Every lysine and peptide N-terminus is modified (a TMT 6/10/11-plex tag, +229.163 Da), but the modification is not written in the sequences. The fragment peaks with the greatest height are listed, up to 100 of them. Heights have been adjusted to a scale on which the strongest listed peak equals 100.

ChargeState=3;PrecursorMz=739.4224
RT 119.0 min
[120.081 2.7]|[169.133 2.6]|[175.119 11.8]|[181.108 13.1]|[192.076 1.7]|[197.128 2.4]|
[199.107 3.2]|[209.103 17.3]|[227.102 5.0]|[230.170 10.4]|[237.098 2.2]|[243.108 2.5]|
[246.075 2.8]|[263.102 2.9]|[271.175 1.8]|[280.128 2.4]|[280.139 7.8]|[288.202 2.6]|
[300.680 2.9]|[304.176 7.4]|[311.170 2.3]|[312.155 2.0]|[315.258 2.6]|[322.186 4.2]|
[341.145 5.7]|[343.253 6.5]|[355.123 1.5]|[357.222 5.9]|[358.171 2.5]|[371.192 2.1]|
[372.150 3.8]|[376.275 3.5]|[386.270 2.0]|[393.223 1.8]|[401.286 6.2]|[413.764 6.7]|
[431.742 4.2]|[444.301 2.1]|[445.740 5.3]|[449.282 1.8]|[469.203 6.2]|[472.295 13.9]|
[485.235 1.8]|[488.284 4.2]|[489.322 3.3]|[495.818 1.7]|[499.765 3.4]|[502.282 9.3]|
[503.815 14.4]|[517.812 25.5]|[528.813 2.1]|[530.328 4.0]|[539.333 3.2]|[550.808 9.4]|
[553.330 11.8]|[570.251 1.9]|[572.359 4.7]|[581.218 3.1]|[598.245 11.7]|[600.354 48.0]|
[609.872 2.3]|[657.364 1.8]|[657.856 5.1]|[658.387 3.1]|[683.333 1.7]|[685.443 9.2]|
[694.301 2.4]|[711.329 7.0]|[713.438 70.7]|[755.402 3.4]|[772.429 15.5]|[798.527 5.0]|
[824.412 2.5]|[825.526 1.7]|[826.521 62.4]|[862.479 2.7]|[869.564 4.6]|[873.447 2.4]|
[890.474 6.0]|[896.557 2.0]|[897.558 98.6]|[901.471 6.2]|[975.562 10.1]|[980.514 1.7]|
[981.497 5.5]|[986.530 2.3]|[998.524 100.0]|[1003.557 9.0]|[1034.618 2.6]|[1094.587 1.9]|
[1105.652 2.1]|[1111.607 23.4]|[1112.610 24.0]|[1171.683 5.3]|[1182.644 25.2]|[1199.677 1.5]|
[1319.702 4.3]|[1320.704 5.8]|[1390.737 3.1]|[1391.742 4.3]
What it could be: {"LEQLLAHALPENQEIIR": "99%"}
Intensity explained: 81%
Cleavages seen: 16 of 16
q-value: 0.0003
From protein: Protein arginine methyltransferase NDUFAF7 homolog, mitochondrial (CG17726, Q9VGR2)
Residues: 382-398
Taxon: Drosophila melanogaster
Observed mass: 2215.245 Da
Order taken from the database: none
Peak assignments: 175.119 (y1) | 181.108 (internal AH-CO) | 199.107 (internal PE-CO) | 209.103 (internal AH) | 227.102 (internal PE) | 230.170 (intact tag) | 243.108 (internal NQ) | 271.175 (y2-NH3) | 280.139 (internal AHA) | 288.202 (y2) | 315.258 (a1) | 322.186 (internal LAH) | 341.145 (internal PEN) | 343.253 (b1) | 371.192 (internal EQL) | 372.150 (internal ENQ) | 393.223 (internal LAHA) | 401.286 (y3) | 444.301 (a2) | 469.203 (internal PENQ) | 472.295 (b2) | 485.235 (internal NQEI) | 499.765 (y8^2) | 517.812 (b7^2) | 530.328 (y4) | 553.330 (b8^2) | 572.359 (a3) | 598.245 (internal PENQE) | 600.354 (b3) | 609.872 (b9^2) | 658.387 (y5) | 685.443 (a4) | 711.329 (internal PENQEI) | 713.438 (b4) | 755.402 (y6-NH3) | 772.429 (y6) | 798.527 (a5) | 826.521 (b5) | 869.564 (a6) | 897.558 (b6) | 901.471 (y7) | 980.514 (y8-H2O) | 981.497 (y8-NH3) | 998.524 (y8) | 1034.618 (b7) | 1094.587 (y9-NH3) | 1105.652 (b8) | 1111.607 (y9) | 1112.610 (y9 isotope) | 1182.644 (y10) | 1319.702 (y11) | 1320.704 (y11 isotope) | 1390.737 (y12) | 1391.742 (y12 isotope)

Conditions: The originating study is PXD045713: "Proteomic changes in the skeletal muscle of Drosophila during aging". The sample was obtained from Drosophila melanogaster. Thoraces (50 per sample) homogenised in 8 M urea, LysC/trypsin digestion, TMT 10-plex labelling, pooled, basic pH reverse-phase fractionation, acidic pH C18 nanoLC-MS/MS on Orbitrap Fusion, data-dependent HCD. Sample conditions: run type: fraction series; strain: w1118; material: thorax (skeletal muscle), male; mixed conditions: age 1 week and 8 weeks; fraction: 4. The peptides come from proteins digested with trypsin. MS/MS on Orbitrap Fusion, fragmentation by HCD.